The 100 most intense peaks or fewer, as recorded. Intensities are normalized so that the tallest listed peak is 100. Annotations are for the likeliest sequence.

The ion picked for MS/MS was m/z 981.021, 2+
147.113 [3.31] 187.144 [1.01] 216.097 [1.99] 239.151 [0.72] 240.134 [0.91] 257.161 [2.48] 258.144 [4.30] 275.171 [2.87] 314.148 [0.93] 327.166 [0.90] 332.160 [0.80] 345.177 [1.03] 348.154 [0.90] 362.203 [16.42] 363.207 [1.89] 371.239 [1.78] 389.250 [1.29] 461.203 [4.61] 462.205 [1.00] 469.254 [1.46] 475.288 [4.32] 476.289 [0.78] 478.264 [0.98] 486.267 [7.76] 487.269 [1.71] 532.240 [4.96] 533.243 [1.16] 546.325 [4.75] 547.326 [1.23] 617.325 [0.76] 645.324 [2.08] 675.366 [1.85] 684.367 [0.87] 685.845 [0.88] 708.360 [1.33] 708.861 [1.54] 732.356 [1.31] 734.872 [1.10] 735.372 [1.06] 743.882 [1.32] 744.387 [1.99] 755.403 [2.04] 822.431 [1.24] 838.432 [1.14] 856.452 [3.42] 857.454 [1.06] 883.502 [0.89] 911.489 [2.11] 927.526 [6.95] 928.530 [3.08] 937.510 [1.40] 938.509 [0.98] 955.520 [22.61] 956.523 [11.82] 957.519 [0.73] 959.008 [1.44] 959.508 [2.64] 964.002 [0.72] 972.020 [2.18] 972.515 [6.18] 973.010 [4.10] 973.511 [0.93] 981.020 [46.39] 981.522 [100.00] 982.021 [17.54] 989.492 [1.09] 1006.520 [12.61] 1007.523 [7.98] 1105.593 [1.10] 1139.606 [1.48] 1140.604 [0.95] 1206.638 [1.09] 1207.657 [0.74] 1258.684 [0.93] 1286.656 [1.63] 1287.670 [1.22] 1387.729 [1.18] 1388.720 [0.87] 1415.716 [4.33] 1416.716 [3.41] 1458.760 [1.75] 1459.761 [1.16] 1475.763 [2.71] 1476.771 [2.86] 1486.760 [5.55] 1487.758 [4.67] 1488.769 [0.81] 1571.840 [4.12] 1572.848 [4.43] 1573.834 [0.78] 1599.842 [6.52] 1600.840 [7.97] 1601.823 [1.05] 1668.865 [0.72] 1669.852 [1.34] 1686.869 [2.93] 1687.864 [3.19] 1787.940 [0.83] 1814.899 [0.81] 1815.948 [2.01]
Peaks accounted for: 147.113 is y1 | 275.171 is y2 | 362.203 is y3 | 475.288 is y4 | 546.325 is y5 | 675.366 is y6 | 822.431 is y7 | 1006.520 is y9 | 1105.593 is y10 | 1206.638 is y11 | 1475.763 is y14 | 371.239 is b3 | 486.267 is b4 | 684.367 is b6 | 755.403 is b7 | 856.452 is b8 | 955.520 is b9 | 478.264 is b9++ | 1139.606 is b11 | 1415.716 is b13 | 708.360 is b13++ | 1486.760 is b14 | 743.882 is b14++ | 1599.842 is b15 | 1686.869 is b16 | 257.161 is y2-H2O | 258.144 is y2-NH3 | 345.177 is y3-NH3 | 989.492 is y9-NH3 | 1458.760 is y14-NH3 | 937.510 is b9-H2O | 469.254 is b9-H2O++ | 734.872 is b14-H2O++ | 1668.865 is b16-H2O | 1669.852 is b16-NH3 | 187.144 is a2 | 927.526 is a9 | 1387.729 is a13 | 1571.840 is a15 | 972.020 is precursor-H2O++ | 972.515 is precursor-NH3++ | 981.020 is precursor++ | 216.097 is int SQ | 314.148 is int PSF-H2O | 332.160 is int PSF | 348.154 is int FEA | 461.203 is int PSFE | 532.240 is int PSFEA | 645.324 is int PSFEAI | 363.207 is y3 isotope | 462.205 is int PSFE isotope | 476.289 is y4 isotope | 487.269 is b4 isotope | 533.243 is int PSFEA isotope | 547.326 is y5 isotope | 708.861 is b13++ isotope | 735.372 is b14-H2O++ isotope | 744.387 is b14++ isotope | 857.454 is b8 isotope | 928.530 is a9 isotope | 938.509 is b9-H2O isotope | 956.523 is b9 isotope | 957.519 is b9 2nd isotope | 973.010 is precursor-NH3++ isotope | 973.511 is precursor-NH3++ 2nd isotope | 981.522 is precursor++ isotope | 982.021 is precursor++ 2nd isotope | 1007.523 is y9 isotope | 1140.604 is b11 isotope | 1416.716 is b13 isotope | 1459.761 is y14-NH3 isotope | 1476.771 is y14 isotope | 1487.758 is b14 isotope | 1488.769 is b14 2nd isotope | 1572.848 is a15 isotope | 1600.840 is b15 isotope | 1687.864 is b16 isotope
Possible sequences:
1) TLRDPTATVPSFEAISQK (very high)
Mods: none
Formula: C86H141N23O29
Explained intensity: 94%
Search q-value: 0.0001
Precursor neutral mass: 1960.027 Da
Residues whose order the peaks leave open: T1-R3, P5-T6, P10-S11

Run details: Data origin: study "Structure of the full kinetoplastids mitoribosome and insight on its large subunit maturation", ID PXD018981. Species listed for the study: Leishmania tarentolae and Trypanosoma cruzi cruzi. Digest: trypsin. Measurements were performed with Q Exactive as the instrument.